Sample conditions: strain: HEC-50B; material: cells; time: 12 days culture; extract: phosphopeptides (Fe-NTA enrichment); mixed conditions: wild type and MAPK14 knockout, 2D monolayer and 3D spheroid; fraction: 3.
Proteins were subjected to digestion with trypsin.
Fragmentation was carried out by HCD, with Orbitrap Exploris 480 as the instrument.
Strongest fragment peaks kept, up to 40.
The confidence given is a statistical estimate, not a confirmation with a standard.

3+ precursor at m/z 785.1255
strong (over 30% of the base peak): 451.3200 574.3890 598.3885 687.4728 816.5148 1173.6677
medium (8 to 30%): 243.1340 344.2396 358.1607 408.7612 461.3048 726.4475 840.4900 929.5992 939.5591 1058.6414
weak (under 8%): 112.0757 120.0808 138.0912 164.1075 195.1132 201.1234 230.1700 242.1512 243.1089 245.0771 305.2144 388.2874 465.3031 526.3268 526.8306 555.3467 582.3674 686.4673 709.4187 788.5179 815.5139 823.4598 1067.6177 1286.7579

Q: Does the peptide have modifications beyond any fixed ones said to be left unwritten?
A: Yes, list a TMTpro tag on the N-terminus and a TMTpro tag on K15.

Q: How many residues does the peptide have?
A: A total of 15 residues.

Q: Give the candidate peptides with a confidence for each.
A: [+304.2071]-GVLLEIEDLQVNQFK[+304.2071], probability 99%

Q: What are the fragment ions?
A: 816.5148 = b5 | 574.3890 = b3 | 687.4728 = b4 | 451.3200 = y1 | 598.3885 = y2 | 1173.6677 = b8 | 840.4900 = y4 | 929.5992 = b6 | 461.3048 = b2 | 358.1607 = IED internal | 726.4475 = y3 | 939.5591 = y5 | 243.1340 = LE internal | 1058.6414 = b7 | 823.4598 = y4-17 | 1286.7579 = b9 | 709.4187 = y3-17 | 245.0771 = ED internal | 305.2144 = cleaved tag | 788.5179 = a5 | 120.0808 = imm. F | 243.1089 = NQ internal | 242.1512 = LQ internal | 1067.6177 = y6